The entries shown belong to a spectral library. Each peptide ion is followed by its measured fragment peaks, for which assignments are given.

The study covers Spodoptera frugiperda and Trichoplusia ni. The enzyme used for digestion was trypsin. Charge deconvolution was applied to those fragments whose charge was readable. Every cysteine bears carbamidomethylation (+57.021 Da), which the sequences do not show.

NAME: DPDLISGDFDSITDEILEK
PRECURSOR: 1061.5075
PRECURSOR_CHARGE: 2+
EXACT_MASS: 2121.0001
120.081 8 immonium F
129.103 5 y1-H2O
136.076 3
147.113 6 y1
175.119 6
185.092 8 a2
199.180 3
201.123 5 int. IS
213.087 24 b2
215.139 3 int. IT
229.118 5 int. DL
243.133 4 int. EI
258.146 4 y2-H2O
276.155 4 y2
310.104 6 b3-H2O
326.171 12 int. PDL
328.114 100 b3
339.166 11
389.240 8 y3
396.177 3
411.261 3
413.203 24 a4
423.182 4
441.199 43 b4
452.252 5
492.296 5
502.324 7 y4
526.288 6 a5
528.230 3
554.284 13 b5
631.368 7 y5
641.309 3 b6
746.391 3 y6
847.440 9 y7
897.451 4
1047.563 5 y9
1309.644 4 y11
1481.696 7 y13
1568.731 20 y14
1681.818 6 y15
END
Reliability: 0.99

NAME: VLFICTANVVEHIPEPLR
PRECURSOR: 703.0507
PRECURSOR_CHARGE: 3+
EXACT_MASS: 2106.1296
110.072 10 immonium H
120.081 65 immonium F
133.043 11 immonium C(cam)
136.076 9
147.113 8
174.055 19
175.119 15 y1
183.055 8
185.165 72 a2
190.082 9
202.050 7
213.160 70 b2
233.165 48 int. LF-CO
261.160 19 int. LF
262.086 8 int. CT
315.206 10
360.231 23 b3
385.256 29 y3
391.125 35
447.161 8 int. CTAN
546.235 9
611.351 100 y5
617.363 7
724.435 20 y6
730.445 17
829.515 15
861.497 29 y7
900.552 20
911.399 9
977.432 24
990.536 32 y8
1024.490 10
1089.604 44 y9
1188.680 12 y10
1302.718 19 y11
1373.753 18 y12
1474.801 22 y13
1617.812 7 y14-NH3
1634.828 33 y14
1747.914 8 y15
END
Reliability: 0.99

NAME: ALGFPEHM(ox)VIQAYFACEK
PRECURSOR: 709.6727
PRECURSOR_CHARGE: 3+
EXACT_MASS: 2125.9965
110.072 20 immonium H
120.081 51 immonium F
129.102 16 y1-H2O
130.086 7 y1-NH3
133.043 6 immonium C(cam)
136.076 21 immonium Y
147.113 11 y1
157.134 100 a2
175.119 9
177.102 13
183.149 9
185.128 45 b2
215.139 8
242.150 34 b3
258.145 10 y2-H2O
276.156 9 y2
290.080 7 int. CE
361.223 13
364.162 11 int. PEH
382.176 6 int. AYF
436.185 29 y3
507.223 27 y4
511.195 10 int. PEHM(ox)
582.268 7
610.264 12 int. PEHM(ox)V
654.291 27 y5
730.416 6
814.353 6
817.352 23 y6
888.391 23 y7
998.468 7 b9
999.431 13 y8-NH3
1016.450 13 y8
1129.530 11 y9
1228.602 8 y10
1311.647 8 y11-CH4SO
1448.701 9 y12-CH4SO
1512.689 7 y12
1674.792 7 b15-NH3
1738.788 7 y14
END
Reliability: 0.99